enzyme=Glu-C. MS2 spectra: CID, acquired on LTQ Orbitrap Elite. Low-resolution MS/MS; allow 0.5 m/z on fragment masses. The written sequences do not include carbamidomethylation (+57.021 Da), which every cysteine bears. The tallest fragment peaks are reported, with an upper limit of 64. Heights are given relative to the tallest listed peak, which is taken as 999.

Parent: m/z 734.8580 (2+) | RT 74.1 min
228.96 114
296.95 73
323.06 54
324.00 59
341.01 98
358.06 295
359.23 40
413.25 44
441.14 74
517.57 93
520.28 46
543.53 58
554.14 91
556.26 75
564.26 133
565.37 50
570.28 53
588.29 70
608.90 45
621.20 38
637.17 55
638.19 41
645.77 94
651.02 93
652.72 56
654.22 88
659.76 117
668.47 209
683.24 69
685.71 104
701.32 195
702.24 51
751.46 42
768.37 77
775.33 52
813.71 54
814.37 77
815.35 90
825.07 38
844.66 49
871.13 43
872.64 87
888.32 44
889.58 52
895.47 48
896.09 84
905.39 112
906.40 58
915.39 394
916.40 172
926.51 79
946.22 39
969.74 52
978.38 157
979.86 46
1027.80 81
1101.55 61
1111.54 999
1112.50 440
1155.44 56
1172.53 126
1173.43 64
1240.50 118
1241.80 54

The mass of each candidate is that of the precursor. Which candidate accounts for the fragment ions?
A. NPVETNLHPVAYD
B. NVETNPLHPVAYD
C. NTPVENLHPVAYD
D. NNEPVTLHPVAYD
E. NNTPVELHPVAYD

Option D, NNEPVTLHPVAYD. Matched b and y ions per candidate: 9 for A, 9 for B, 9 for C, 17 for D and 13 for E.

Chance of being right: 99%
Interpreted peaks: 228.96: b2 | 296.95: y2 | 341.01: b3-NH3 | 358.06: b3 | 359.23: b3 13C | 554.14: b5 | 556.26: y10++ | 564.26: y5 | 565.37: y5 13C | 637.17: b6-H2O | 668.47: b12++ | 683.24: y6-H2O | 701.32: y6 | 702.24: y6 13C | 768.37: b7 | 814.37: y7 | 888.32: b8-NH3 | 905.39: b8 | 906.40: b8 13C | 915.39: y8 | 916.40: y8 13C | 1101.55: b10 | 1111.54: y10 | 1112.50: y10 13C | 1155.44: b11-NH3 | 1172.53: b11 | 1173.43: b11 13C | 1240.50: y11